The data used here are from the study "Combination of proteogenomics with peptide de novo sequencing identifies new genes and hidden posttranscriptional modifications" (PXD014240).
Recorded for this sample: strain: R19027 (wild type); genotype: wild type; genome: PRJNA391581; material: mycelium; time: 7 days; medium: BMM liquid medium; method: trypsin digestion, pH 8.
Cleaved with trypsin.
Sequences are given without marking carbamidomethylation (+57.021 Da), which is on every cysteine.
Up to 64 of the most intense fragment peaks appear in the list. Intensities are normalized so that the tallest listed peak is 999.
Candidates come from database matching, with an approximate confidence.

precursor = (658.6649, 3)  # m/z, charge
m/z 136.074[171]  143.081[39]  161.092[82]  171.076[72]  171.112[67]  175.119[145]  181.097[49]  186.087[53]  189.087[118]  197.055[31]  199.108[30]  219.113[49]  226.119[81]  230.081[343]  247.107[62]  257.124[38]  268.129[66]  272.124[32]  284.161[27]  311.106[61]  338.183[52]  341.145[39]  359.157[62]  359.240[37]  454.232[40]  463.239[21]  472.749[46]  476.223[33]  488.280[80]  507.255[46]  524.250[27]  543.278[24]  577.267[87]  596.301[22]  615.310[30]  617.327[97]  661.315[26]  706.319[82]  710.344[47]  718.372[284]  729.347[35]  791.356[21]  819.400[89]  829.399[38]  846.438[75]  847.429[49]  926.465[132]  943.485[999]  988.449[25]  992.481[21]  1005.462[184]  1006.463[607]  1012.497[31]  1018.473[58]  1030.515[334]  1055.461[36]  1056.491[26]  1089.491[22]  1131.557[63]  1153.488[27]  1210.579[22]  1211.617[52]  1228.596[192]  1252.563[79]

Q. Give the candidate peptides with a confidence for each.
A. TSTSIAANPTSPQTEEAIR (confidence 0.99)

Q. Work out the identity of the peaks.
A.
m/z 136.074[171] [?]  143.081[39] [internal-AA]  161.092[82] [a2]  171.076[72] [b2-H2O]  171.112[67] [internal-PT-CO]  175.119[145] [y1]  181.097[49] [internal-PT-H2O]  186.087[53] [internal-AN]  189.087[118] [b2]  197.055[31] [?]  199.108[30] [internal-PT]  219.113[49] [?]  226.119[81] [internal-PQ]  230.081[343] [?]  247.107[62] [?]  257.124[38] [internal-AAN]  268.129[66] [?]  272.124[32] [b3-H2O]  284.161[27] [?]  311.106[61] [?]  338.183[52] [?]  341.145[39] [?]  359.157[62] [b4-H2O]  359.240[37] [y3]  454.232[40] [?]  463.239[21] [y8-H2O(2+)]  472.749[46] [?]  476.223[33] [?]  488.280[80] [y4]  507.255[46] [y9-NH3(2+)]  524.250[27] [?]  543.278[24] [b6-H2O]  577.267[87] [?]  596.301[22] [?]  615.310[30] [?]  617.327[97] [y5]  661.315[26] [?]  706.319[82] [?]  710.344[47] [?]  718.372[284] [y6]  729.347[35] [b8-NH3]  791.356[21] [?]  819.400[89] [?]  829.399[38] [y7-NH3]  846.438[75] [y7]  847.429[49] [?]  926.465[132] [b10-H2O]  943.485[999] [y8]  988.449[25] [?]  992.481[21] [?]  1005.462[184] [?]  1006.463[607] [?]  1012.497[31] [y9-H2O]  1018.473[58] [?]  1030.515[334] [y9]  1055.461[36] [?]  1056.491[26] [?]  1089.491[22] [?]  1131.557[63] [y10]  1153.488[27] [?]  1210.579[22] [?]  1211.617[52] [?]  1228.596[192] [?]  1252.563[79] [?]
Probably co-isolated: YM[+15.9949]GEIETWDR [z=2] - 311.11 = b2, 476.22 = y3, 706.32 = y5, 819.40 = y6, 1005.46 = y8